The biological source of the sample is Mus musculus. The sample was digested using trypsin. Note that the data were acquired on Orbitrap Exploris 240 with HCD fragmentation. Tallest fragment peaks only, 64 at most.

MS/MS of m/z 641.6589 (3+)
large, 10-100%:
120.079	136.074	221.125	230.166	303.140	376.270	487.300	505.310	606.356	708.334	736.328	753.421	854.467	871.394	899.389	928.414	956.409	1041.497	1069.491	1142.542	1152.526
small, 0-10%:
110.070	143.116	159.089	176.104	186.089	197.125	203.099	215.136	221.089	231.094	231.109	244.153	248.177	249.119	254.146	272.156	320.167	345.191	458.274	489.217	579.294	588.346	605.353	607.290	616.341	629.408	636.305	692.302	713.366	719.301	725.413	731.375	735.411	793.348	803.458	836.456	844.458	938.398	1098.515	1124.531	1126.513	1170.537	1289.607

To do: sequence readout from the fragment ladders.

Precursor (3+) at m/z 641.6589: neutral mass 1921.955 Da.

Starting from water plus a proton (19.018), the y series reads from the C-terminus:
y1 376.270: +357.252 = K(+229.16)
y2 505.310: +129.040 = E
y3 606.356: +101.046 = T
y4 753.421: +147.065 = F
y5 854.467: +101.046 = T
Remainder from the last y ion to MH+: 1068.50 = unidentified residues

b ions: N-terminus first, starting mass one proton (1.007):
b2 320.167: +319.160 = a gap consistent with R + Y
b4 607.290: +287.123 = a gap consistent with M + R, or T + W
b5 736.328: +129.038 = E
b6 899.389: +163.061 = Y
b7 956.409: +57.020 = G
b8 1069.491: +113.082 = L/I
b9 1170.537: +101.046 = T

That gives {319.160}{287.123}EYGLTFTEK[+229.1629]; these steps do not settle the rest. Mass does not tell L from I, so L stands for either.

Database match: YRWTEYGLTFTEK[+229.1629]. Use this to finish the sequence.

YR accounts for the 319.160 gap (calc. 319.164).
WT accounts for the 287.123 gap (calc. 287.127).
The whole peptide comes to 1921.978 Da, against 1921.955 measured.

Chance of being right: 99%
Fragment annotation:
ion	m/z
Imm-F	120.079
Imm-Y	136.074
Imm-W	159.089
internal LT-H2O	197.125
internal TE-CO	203.099
internal LT	215.136
internal YG	221.089
internal TF-CO	221.125
tag ion	230.166
internal TE	231.094
internal TF-H2O	231.109
y2-H2O++	244.153
internal TF	249.119
internal GLT-H2O	254.146
internal GLT	272.156
b2-NH3+	303.140
b2+	320.167
y1+	376.270
y2-H2O+	487.300
b3-NH3+	489.217
y2+	505.310
a4+	579.294
y3-H2O+	588.346
y3+	606.356
b4+	607.290
a5+	708.334
b5-NH3+	719.301
y4-H2O+	735.411
b5+	736.328
y4+	753.421
y5-H2O+	836.456
y5+	854.467
a6+	871.394
b6+	899.389
a7+	928.414
b7-H2O+	938.398
b7+	956.409
a8+	1041.497
b8+	1069.491
a9+	1142.542
b9-H2O+	1152.526
b9+	1170.537